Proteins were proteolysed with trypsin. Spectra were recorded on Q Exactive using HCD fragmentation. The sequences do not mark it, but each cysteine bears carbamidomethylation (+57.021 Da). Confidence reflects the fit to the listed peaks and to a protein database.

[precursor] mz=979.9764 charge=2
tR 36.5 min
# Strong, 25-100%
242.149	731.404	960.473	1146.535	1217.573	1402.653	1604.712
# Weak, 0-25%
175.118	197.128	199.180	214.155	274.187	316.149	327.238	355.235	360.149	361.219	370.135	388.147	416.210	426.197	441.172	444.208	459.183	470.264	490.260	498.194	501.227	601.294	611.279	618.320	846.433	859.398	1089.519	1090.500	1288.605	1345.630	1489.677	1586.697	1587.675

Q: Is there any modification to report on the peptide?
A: Yes, specifically deamidation on N5.

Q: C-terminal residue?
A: Arginine, i.e. R.

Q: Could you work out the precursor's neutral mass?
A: Neutral mass = 2 × (m/z − 1.00728) = 1957.938 Da.

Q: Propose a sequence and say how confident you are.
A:
1) AGLIN[Deamidated]SGGAAGENDLQESVR - confident, 99%

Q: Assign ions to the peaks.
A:
175.12	y1
214.16	a3
242.15	b3
274.19	y2
316.15	internal IN[Deamidated]S
327.24	a4
355.24	b4
361.22	y3
444.21	internal QESV
470.26	b5
490.26	y4
601.29	y5-NH3
618.32	y5
731.40	y6
846.43	y7
859.40	y17(2+)
960.47	y8
1089.52	y9
1146.54	y10
1217.57	y11
1288.61	y12
1345.63	y13
1402.65	y14
1489.68	y15
1586.70	y16-H2O
1587.68	y16-NH3
1604.71	y16

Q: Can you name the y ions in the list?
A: y1, y2, y3, y4, y5, y6, y7, y8, y9, y10, y11, y12, y13, y14, y15, y16 and y17.

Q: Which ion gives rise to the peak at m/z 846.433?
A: The peak at m/z 846.433 is y7: the last 7 residues (DLQESVR), charge 1+.

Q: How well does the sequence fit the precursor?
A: The theoretical value, m/z 979.9743, yields a relative error of +2.1 ppm.